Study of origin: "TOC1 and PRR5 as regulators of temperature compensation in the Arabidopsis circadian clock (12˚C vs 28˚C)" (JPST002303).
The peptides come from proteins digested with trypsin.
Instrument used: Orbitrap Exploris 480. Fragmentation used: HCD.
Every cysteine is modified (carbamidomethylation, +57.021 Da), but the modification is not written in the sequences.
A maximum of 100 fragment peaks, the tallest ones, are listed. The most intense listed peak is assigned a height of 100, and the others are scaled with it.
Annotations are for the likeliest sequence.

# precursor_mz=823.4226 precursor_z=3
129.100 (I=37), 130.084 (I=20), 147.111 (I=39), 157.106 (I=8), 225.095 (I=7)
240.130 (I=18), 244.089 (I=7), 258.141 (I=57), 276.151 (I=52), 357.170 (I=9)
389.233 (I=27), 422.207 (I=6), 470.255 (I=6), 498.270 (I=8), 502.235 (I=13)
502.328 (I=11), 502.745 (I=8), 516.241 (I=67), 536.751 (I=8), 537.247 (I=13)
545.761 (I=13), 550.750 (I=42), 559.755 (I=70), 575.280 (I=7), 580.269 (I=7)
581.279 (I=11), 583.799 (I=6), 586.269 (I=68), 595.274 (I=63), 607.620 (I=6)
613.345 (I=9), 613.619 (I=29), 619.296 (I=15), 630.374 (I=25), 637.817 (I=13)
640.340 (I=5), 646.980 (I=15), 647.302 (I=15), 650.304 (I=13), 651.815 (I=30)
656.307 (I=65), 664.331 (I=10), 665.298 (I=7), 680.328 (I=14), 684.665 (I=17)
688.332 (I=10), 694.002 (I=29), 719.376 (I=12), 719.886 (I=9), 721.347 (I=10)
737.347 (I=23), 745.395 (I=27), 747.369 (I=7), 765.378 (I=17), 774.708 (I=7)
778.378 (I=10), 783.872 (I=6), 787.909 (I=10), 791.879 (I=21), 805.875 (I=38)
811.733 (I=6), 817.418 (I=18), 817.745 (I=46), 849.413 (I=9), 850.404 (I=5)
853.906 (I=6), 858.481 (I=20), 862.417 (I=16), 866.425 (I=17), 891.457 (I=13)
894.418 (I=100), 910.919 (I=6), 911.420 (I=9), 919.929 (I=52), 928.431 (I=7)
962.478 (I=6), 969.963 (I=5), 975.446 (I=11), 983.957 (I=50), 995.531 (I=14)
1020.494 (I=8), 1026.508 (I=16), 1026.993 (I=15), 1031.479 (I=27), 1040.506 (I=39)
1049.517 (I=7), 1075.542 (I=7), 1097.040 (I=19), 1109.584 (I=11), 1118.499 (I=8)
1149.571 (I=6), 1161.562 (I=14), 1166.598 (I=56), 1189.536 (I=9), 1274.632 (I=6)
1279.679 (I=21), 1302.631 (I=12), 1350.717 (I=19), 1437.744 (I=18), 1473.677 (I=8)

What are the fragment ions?
y1 +K at 147.111, y2 +E at 276.151, y3 +I at 389.233, y5 +QL at 630.374, y6 +D at 745.395, y7 +I at 858.481, y8 +H at 995.531, y8++ at 498.270, y9 +N at 1109.584, y10 +G at 1166.598, y10++ at 583.799, y11 +I at 1279.679, y11++ at 640.340, y12 +A at 1350.717, y13 +S at 1437.744, y13++ at 719.376, y14++ +H at 787.909, b6 at 664.331, b7 +T at 765.378, b8 +E at 894.418, b9 +H at 1031.479, b9++ at 516.241, b10 +S at 1118.499, b10++ at 559.755, b11 +A at 1189.536, b11++ at 595.274, b12 +I at 1302.631, b12++ at 651.815, b13++ +G at 680.328, b14 +N at 1473.677, b14++ at 737.347, b15++ +H at 805.875, b16++ +I at 862.417, b17++ +D at 919.929, b18++ +Q at 983.957, b19++ +L at 1040.506, b20++ +I at 1097.040, b21++ +E at 1161.562, y1-H2O at 129.100, y1-NH3 at 130.084, y2-H2O at 258.141, y5-NH3 at 613.345, y10-NH3 at 1149.571, b5-H2O at 575.280, b6-NH3 at 647.302, b7-H2O at 747.369, b10-H2O++ at 550.750, b11-H2O++ at 586.269, b16-NH3++ at 853.906, b17-H2O++ at 910.919, b17-NH3++ at 911.420, b18-NH3++ at 975.446, a8 at 866.425, a12 at 1274.632, int. HS at 225.095, int. DQ at 244.089, int. IDQ at 357.170, int. IGNH at 422.207, int. IDQL at 470.255

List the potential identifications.
RYVSSATEHSAIGNHIDQLIEK (99%)

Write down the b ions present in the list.
b6, b7, b8, b9, b10, b11, b12, b13, b14, b15, b16, b17, b18, b19, b20 and b21.